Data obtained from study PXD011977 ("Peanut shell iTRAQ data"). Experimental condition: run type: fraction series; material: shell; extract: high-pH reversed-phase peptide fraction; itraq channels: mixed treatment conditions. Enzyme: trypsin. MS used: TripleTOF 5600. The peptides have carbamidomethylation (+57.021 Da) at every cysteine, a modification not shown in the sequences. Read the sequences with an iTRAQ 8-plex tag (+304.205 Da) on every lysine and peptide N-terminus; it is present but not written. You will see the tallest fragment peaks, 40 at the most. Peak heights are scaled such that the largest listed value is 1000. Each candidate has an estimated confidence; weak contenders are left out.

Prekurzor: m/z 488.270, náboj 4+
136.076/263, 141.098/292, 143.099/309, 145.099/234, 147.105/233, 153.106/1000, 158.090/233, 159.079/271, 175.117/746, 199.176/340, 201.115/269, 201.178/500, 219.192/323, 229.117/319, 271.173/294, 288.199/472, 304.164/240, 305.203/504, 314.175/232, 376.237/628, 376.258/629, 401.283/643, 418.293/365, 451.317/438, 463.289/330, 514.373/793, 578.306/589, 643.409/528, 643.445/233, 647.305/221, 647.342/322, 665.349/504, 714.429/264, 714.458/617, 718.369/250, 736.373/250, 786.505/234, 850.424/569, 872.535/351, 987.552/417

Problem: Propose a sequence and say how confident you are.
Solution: ASDSANLDSAAELLIR, 99%

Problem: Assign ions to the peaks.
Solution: [(158.090, "y(1)-NH3"), (175.117, "y(1)"), (229.117, "int(LD)"), (271.173, "y(2)-NH3"), (288.199, "y(2)"), (314.175, "int(AEL)"), (401.283, "y(3)"), (463.289, "b(2)"), (514.373, "y(4)"), (578.306, "b(3)"), (643.409, "y(5)"), (647.342, "b(4)-H2O"), (665.349, "b(4)"), (714.458, "y(6)"), (718.369, "b(5)-H2O"), (736.373, "b(5)"), (850.424, "b(6)"), (872.535, "y(8)"), (987.552, "y(9)")]

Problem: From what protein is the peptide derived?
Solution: glutamate synthase (ferredoxin) (Ahy_B06g080360, A0A444YHX7), residues 380 to 395; the same sequence is also encoded elsewhere (other genes: 1).